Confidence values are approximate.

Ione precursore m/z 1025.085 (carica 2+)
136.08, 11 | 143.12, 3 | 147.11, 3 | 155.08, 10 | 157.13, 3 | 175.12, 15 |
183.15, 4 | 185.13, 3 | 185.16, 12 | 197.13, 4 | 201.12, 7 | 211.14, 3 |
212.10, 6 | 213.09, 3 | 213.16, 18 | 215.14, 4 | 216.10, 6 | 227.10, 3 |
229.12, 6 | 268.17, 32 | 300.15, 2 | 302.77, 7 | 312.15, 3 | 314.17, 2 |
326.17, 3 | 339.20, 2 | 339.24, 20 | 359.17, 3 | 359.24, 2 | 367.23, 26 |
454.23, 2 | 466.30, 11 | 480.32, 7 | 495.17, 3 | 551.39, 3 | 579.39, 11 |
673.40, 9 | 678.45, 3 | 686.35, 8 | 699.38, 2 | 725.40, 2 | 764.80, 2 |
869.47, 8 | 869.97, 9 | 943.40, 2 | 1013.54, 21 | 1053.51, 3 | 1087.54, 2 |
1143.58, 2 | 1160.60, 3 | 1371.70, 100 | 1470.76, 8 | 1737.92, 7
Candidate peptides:
1. VLVPGLVPNFPAGDITLGGGR (confidence 0.90)
PTMs: none | Calculated mass: 2048.1419 Da | Share of listed intensity explained: 77% | Cleavages seen: 9 of 20 | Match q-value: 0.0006 | Neutral mass: 2048.155 Da | Residues whose order the peaks leave open: V1-L2, P4-G5, P8-N9, P11-D14, I15-G20
Peaks accounted for: y14 (1371.70) | internal PGL (268.17) | internal LVPG (367.23) | y11 (1013.54) | b2 (213.16) | y1 (175.12) | a2 (185.16) | b5 (466.30) | b6 (579.39) | internal PG (155.08) | y18++ isotope (869.97) | y7 (673.40) | y18++ (869.47) | y14++ (686.35) | y15 (1470.76) | y18 (1737.92) | internal DI-CO (201.12) | internal DI (229.12) | internal PN (212.10) | internal VP (197.13) | internal IT (215.14) | y12 (1160.60) | a6 (551.39) | b7 (678.45) | internal PNF (359.17) | internal PAGDI (454.23) | y12-NH3 (1143.58)

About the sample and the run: Conditions of this sample: organism: Homo sapiens (ancient); material: dental calculus; extract: demineralized, SP3 protein extraction. Proteolysis: trypsin. The data come from Q Exactive.